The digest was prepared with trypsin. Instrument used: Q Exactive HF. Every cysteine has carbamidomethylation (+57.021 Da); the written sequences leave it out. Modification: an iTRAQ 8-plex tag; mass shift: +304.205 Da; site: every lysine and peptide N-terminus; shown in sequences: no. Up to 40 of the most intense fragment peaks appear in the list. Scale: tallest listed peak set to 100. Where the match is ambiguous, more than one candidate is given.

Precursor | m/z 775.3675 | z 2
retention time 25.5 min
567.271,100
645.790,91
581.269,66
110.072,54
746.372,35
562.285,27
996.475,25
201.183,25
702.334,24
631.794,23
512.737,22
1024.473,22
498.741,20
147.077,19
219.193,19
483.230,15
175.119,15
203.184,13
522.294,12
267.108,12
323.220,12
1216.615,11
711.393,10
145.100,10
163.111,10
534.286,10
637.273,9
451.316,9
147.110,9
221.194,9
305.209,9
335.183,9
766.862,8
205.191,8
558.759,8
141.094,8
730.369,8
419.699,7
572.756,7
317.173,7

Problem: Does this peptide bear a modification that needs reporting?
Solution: No, none.

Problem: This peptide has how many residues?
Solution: 9 residues in total.

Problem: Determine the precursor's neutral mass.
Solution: 1548.720 Da, obtained as 2 × (m/z − 1.00728).

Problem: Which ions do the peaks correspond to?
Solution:
y1	147.077
b4++	419.699
b5	1024.473
b5++	512.737
b6++	581.269
b7++	645.790
b8++	702.334
b6-NH3++	572.756
b7-NH3++	637.273
a5	996.475
precursor-NH3++	766.862
int. HE	267.108
immonium H	110.072

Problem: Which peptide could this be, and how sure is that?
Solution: RGCCWHELQ [95%]

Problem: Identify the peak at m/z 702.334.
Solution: Ion: b8++. m/z: 702.334. Corresponds to the first 8 residues (RGCCWHEL), charge 2+.

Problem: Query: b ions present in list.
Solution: b4, b5, b6, b7 and b8.

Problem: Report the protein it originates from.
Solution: Lysosomal alpha-glucosidase (C7M84_015581, A0A3R7MNV6), residues 169 to 177.